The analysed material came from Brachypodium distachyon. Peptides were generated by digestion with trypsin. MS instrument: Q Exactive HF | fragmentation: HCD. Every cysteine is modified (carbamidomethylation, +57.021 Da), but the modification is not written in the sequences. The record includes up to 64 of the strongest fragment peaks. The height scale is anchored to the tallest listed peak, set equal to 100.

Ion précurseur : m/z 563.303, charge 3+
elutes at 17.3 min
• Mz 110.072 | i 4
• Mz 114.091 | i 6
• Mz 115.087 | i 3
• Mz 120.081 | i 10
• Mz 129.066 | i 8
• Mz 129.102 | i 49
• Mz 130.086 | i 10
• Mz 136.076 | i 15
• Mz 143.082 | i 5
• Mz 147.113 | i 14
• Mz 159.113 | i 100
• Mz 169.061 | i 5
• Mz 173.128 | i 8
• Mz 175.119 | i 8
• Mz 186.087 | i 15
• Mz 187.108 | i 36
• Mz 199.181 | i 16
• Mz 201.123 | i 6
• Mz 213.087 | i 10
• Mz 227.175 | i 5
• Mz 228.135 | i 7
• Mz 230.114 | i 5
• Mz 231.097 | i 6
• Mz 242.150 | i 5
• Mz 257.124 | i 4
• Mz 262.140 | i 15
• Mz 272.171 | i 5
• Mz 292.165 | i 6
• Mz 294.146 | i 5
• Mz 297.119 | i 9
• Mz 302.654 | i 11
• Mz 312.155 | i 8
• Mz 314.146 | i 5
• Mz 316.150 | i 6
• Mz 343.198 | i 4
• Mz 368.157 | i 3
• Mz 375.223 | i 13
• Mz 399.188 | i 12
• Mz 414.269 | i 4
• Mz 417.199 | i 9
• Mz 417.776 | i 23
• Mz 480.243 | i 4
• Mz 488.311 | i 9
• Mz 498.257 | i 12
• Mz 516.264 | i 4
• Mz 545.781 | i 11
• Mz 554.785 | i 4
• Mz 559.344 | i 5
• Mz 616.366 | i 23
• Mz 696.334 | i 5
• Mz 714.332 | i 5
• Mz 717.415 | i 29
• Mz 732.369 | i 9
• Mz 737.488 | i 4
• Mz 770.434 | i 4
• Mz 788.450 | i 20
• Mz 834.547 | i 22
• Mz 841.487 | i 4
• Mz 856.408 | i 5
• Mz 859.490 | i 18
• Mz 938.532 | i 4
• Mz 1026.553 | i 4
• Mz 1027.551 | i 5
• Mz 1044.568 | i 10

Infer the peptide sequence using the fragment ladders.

Precursor m/z 563.303, charge 3+, neutral mass 1686.887 Da.

y series, C-terminal residue first, counted from water plus a proton (19.018):
y1 147.113: +128.095 = K
y2 262.140: +115.027 = D
y3 375.223: +113.083 = L/I
y4 488.311: +113.088 = L/I
y5 559.344: +71.033 = A
y6 616.366: +57.022 = G
y7 717.415: +101.049 = T
y8 788.450: +71.035 = A
y9 859.490: +71.040 = A
y11 1044.568: +185.078 = possibly A + N, or G + Q (order not shown)
Gap between the last y ion and the whole peptide (MH+): 643.33 = a stretch that the mass alone does not identify

b series from the N-terminal end, starting value H+ (1.007):
b2 187.108: +186.101 = possibly S + V (order not shown)
b3 316.150: +129.042 = E
b4 417.199: +101.049 = T
b5 516.264: +99.065 = V

Given the precursor mass, the b ion at 516.264 and the y ion at 1044.568 break bonds that are 128.07 apart: Q

Partial sequence: {186.101}ETVQ{185.078}AATGALLDK. L stands for leucine or isoleucine, which have the same mass.

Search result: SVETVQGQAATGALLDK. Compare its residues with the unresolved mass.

- SV: calculated 186.100, observed 186.101
- GQ: calculated 185.080, observed 185.078
Peptide mass: 1686.879 Da (calculated).

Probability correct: 99%
Peaks accounted for: 147.11 -> y1 +K | 262.14 -> y2 +D | 375.22 -> y3 +L | 488.31 -> y4 +L | 559.34 -> y5 +A | 616.37 -> y6 +G | 717.42 -> y7 +T | 788.45 -> y8 +A | 859.49 -> y9 +A | 1044.57 -> y11 +GQ | 187.11 -> b2 +SV | 316.15 -> b3 +E | 417.20 -> b4 +T | 516.26 -> b5 +V | 129.10 -> y1-H2O | 130.09 -> y1-NH3 | 770.43 -> y8-H2O | 1026.55 -> y11-H2O | 1027.55 -> y11-NH3 | 399.19 -> b4-H2O | 498.26 -> b5-H2O | 159.11 -> a2 | 115.09 -> AA-CO internal | 129.07 -> GA internal | 143.08 -> AA internal | 173.13 -> TV-CO internal | 186.09 -> QG internal | 199.18 -> LL-CO internal | 201.12 -> TV internal | 213.09 -> ET-H2O internal | 227.18 -> LL internal | 228.14 -> VQ internal | 230.11 -> ATG internal | 231.10 -> ET internal | 242.15 -> GAL internal | 257.12 -> GQA internal | 314.15 -> QGQ internal | 343.20 -> TGAL internal